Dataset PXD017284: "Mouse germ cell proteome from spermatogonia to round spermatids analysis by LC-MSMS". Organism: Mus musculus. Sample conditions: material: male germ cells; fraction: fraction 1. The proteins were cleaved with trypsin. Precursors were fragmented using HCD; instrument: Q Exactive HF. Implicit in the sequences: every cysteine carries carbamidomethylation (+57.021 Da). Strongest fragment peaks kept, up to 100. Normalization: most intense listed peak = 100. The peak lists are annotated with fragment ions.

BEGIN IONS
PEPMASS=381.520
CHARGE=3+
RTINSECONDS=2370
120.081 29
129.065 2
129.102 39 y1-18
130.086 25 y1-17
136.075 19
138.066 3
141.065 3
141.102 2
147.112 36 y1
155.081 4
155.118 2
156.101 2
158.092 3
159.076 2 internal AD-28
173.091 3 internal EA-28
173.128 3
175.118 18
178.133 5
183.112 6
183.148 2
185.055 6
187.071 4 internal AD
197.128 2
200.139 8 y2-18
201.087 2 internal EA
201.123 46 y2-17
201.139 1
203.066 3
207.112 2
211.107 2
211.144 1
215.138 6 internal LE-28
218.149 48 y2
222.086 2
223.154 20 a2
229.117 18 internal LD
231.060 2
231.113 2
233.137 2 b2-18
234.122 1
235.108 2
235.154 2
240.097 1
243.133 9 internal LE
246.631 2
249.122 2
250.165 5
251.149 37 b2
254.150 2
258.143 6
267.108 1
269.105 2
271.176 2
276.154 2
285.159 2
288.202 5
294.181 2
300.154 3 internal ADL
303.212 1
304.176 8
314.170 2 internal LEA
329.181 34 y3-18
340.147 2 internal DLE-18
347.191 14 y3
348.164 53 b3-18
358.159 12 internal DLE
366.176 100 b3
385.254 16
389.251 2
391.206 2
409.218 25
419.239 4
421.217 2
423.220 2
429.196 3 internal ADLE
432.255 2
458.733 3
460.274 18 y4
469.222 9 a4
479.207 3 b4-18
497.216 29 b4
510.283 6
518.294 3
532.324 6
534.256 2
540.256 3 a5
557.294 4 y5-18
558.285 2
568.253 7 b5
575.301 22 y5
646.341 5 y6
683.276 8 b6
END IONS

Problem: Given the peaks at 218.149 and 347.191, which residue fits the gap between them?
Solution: It works out to 129.042, which fits glutamate (E) (residue mass 129.043).

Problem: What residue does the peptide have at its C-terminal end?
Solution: Lysine, symbol K.

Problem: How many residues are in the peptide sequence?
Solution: Its length is 10 residues.

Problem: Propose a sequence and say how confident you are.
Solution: HLDMADLEAK (very high, 99%)